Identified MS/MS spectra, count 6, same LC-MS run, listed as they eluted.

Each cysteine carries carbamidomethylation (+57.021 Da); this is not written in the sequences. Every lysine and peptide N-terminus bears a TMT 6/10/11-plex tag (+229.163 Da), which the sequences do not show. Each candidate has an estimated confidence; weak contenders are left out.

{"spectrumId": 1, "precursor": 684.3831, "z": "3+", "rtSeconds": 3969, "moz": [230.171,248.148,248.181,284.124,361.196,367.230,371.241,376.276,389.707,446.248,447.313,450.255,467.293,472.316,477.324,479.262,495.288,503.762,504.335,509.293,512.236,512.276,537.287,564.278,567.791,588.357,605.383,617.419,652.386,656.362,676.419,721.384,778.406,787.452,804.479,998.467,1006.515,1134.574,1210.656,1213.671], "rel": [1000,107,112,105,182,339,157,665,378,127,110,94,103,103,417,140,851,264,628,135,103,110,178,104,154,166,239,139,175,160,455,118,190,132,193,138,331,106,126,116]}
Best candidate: HQPEGLDQLQAQTK
Confidence in the match: very high
Monoisotopic mass: 2050.1213 Da | Intensity explained: 71% | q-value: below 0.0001 | Residues the ladder does not order: P3-E4
Matched peaks:
  230.171 whole tag
  248.148 b2++
  284.124 int. PEG
  361.196 b4++
  367.230 b1
  376.276 y1
  389.707 b5++
  446.248 b6++
  467.293 a2
  477.324 y2
  495.288 b2
  503.762 b7++
  512.236 int. PEGLD
  567.791 b8++
  588.357 y3-NH3
  605.383 y3
  676.419 y4
  721.384 b4
  778.406 b5
  787.452 y5-NH3
  804.479 y5
  1006.515 b7
  1134.574 b8

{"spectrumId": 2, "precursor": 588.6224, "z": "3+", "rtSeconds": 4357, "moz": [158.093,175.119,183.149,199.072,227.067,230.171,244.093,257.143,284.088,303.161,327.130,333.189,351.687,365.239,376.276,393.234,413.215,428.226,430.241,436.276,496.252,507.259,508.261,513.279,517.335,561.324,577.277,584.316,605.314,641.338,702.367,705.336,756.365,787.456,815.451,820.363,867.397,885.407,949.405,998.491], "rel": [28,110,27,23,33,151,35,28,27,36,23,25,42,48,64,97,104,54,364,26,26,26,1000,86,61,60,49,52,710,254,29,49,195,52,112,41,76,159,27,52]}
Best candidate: YDPPLEDGAM[+15.9949]PSAR
Confidence in the match: very high
Monoisotopic mass: 1762.8399 Da | Intensity explained: 86% | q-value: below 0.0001 | Residues the ladder does not order: G8-A9, S12-A13
Matched peaks:
  158.093 y1-NH3
  175.119 y1
  230.171 whole tag
  244.093 int. DGA
  333.189 y3
  365.239 a1
  393.234 b1
  413.215 y4-NH3
  430.241 y4
  508.261 b2
  513.279 y5-CH4SO
  577.277 y5
  584.316 y6-CH4SO
  605.314 b3
  641.338 y7-CH4SO
  702.367 b4
  705.336 y7
  756.365 y8-CH4SO
  787.456 a5
  815.451 b5
  820.363 y8
  885.407 y9-CH4SO
  949.405 y9
  998.491 y10-CH4SO

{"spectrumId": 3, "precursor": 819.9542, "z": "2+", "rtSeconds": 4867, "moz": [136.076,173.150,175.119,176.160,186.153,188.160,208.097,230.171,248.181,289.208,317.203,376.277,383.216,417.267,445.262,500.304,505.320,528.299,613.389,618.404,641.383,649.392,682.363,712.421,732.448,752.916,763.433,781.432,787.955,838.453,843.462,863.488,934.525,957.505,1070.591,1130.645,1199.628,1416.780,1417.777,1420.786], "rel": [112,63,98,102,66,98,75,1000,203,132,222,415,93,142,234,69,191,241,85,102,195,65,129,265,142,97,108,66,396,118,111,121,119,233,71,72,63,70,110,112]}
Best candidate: SQM[+15.9949]LAMNIEK
Confidence in the match: very high
Monoisotopic mass: 1637.8886 Da | Intensity explained: 70% | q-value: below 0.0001 | Residues the ladder does not order: M3-L4
Matched peaks:
  230.171 whole tag
  289.208 a1
  317.203 b1
  376.277 y1
  417.267 a2
  445.262 b2
  505.320 y2
  528.299 b3-CH4SO
  618.404 y3
  641.383 b4-CH4SO
  712.421 b5-CH4SO
  732.448 y4
  787.955 p-CH4SO++
  843.462 b6-CH4SO
  863.488 y5
  934.525 y6
  957.505 b7-CH4SO
  1070.591 b8-CH4SO
  1130.645 y8-CH4SO
  1199.628 b9-CH4SO

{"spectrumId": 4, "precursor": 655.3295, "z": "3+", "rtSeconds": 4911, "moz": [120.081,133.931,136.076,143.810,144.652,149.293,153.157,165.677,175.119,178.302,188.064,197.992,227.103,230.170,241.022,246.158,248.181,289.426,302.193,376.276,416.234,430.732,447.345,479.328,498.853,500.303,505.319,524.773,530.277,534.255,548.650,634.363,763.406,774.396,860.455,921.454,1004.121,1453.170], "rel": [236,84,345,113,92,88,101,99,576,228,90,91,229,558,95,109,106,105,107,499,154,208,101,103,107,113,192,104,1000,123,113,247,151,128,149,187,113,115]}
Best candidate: GENPFTDNPEEEK
Confidence in the match: very high
Monoisotopic mass: 1962.9576 Da | Intensity explained: 51% | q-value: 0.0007 | Residues the ladder does not order: G1-E2, P4-F5, T6-N8
Matched peaks:
  120.081 imm F
  227.103 int. PE
  230.170 whole tag
  376.276 y1
  416.234 b2
  430.732 y5++
  505.319 y2
  530.277 b3
  634.363 y3
  763.406 y4
  774.396 b5
  860.455 y5

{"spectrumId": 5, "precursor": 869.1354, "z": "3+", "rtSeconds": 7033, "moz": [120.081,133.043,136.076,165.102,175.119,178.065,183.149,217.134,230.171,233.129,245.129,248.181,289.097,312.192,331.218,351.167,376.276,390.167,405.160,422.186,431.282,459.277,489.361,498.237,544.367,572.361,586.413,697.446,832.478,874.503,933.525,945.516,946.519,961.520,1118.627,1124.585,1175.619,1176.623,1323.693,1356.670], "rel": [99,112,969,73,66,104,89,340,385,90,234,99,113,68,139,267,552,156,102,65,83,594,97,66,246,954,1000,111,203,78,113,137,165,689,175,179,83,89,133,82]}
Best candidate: TQLPYEYYSLPFCQPIK
Confidence in the match: very high
Monoisotopic mass: 2604.3704 Da | Intensity explained: 83% | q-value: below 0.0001 | Residues the ladder does not order: P4-Y5, Y8-L10, P11-F12, C13-Q14
Matched peaks:
  120.081 imm F
  133.043 imm C(cam)
  136.076 imm Y
  217.134 int. PF-CO
  230.171 whole tag
  245.129 int. PF
  289.097 int. CQ
  331.218 b1
  376.276 y1
  390.167 int. PYE
  405.160 int. PFC
  431.282 a2
  459.277 b2
  489.361 y2
  544.367 a3
  572.361 b3
  586.413 y3
  697.446 y4-NH3
  832.478 b5
  874.503 y5
  933.525 a6
  961.520 b6
  1118.627 y7
  1124.585 b7
  1356.670 b9-H2O

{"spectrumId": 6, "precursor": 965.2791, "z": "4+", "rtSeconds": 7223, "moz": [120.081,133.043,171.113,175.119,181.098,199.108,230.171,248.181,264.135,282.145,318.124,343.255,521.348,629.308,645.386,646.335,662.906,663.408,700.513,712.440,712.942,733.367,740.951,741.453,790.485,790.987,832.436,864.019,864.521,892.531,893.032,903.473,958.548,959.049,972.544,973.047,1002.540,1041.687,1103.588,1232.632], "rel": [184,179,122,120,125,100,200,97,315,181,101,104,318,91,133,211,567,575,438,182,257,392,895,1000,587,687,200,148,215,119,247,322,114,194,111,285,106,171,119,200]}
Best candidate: LKPPFPADVGVFGCPTTVANVETVAVSPTICR
Confidence in the match: very high
Monoisotopic mass: 3857.0625 Da | Intensity explained: 88% | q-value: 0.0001 | Residues the ladder does not order: P3-F5, P6-D8, P15-V21, P28-C31
Matched peaks:
  120.081 imm F
  133.043 imm C(cam)
  171.113 int. VA
  175.119 y1
  181.098 int. PT-H2O
  199.108 int. PT
  230.171 whole tag
  318.124 y2-NH3
  343.255 b1
  521.348 b5++
  629.308 y5-NH3
  646.335 y5
  662.906 b8++
  663.408 b8++ isotope
  700.513 b2
  712.440 b9++
  712.942 b9++ isotope
  733.367 y6
  740.951 b10++
  741.453 b10++ isotope
  790.485 b11++
  790.987 b11++ isotope
  832.436 y7
  864.019 b12++
  864.521 b12++ isotope
  892.531 b13++
  893.032 b13++ isotope
  903.473 y8
  972.544 b14++
  1002.540 y9
  1041.687 b5
  1103.588 y10
  1232.632 y11

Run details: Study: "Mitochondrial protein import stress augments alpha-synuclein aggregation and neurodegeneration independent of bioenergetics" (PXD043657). The sample is from Mus musculus. Sample details: material: spinal cord, Triton X-100 insoluble fraction; extract: 0.5% Triton X-100 insoluble fraction. The enzyme used for digestion was trypsin. Run on Orbitrap Fusion Lumos.